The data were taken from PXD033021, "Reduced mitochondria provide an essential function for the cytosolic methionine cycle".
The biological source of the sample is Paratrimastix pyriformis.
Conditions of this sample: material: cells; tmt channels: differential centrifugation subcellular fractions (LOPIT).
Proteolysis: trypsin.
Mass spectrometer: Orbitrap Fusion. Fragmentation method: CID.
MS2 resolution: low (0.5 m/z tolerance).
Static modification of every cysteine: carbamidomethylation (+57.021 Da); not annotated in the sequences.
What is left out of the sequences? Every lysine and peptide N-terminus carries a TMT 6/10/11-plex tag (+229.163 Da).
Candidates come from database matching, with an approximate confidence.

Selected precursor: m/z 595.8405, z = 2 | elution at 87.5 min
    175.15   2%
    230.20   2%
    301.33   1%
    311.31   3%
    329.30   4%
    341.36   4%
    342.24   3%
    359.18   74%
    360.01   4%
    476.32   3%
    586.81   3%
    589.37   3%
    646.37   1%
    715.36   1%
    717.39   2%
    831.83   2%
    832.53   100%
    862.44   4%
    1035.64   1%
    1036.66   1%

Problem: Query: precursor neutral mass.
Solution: 1189.666 Da, i.e. (m/z − 1.00728) × 2.

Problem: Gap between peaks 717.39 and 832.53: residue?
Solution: A gap of 115.14 fits aspartate (D), residue mass 115.03.

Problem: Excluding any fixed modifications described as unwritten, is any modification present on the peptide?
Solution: No modification to report.

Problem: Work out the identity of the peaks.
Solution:
| m/z | ion |
|---|---|
| 175.15 | y1 +R |
| 359.18 | y3 +PS |
| 715.36 | y7 |
| 862.44 | y8 +F |
| 329.30 | b1 +V |
| 476.32 | b2 +F |
| 589.37 | b3 +L |
| 646.37 | b4 +G |
| 717.39 | b5 +A |
| 832.53 | b6 +D |
| 301.33 | a1 |
| 586.81 | parent-18(2+) |
| 360.01 | y3 isotope |

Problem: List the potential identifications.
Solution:
  VFLGADPSR - 99%